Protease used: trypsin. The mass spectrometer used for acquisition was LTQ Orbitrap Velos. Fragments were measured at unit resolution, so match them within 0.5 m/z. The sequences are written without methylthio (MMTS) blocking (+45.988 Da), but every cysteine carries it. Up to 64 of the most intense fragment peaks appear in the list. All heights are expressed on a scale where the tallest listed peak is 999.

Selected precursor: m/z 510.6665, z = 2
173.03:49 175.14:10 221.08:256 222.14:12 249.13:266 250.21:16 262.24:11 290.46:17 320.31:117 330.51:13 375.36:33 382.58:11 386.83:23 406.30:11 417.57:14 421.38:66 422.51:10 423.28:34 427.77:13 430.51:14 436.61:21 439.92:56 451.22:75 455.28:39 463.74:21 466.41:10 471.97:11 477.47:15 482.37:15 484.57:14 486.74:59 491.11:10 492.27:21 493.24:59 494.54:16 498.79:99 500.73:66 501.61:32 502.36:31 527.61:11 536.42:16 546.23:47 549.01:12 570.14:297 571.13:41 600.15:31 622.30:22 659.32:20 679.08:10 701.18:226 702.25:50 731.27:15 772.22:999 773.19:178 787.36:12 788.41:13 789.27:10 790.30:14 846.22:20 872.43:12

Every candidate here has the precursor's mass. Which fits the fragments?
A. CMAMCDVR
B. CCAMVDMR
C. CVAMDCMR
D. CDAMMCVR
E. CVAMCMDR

E fits best. b and y ions that find a matching peak: 3 for A, 6 for B, 11 for C, 4 for D and 14 for E.

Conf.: secure
Identified fragments:
mz,ion
421.38,y3
570.14,y4
701.18,y5
772.22,y6
386.83,y6^2+
249.13,b2
320.31,b3
451.22,b4
600.15,b5
846.22,b7
221.08,a2
423.28,a4
422.51,y3 isotope
571.13,y4 isotope
702.25,y5 isotope
773.19,y6 isotope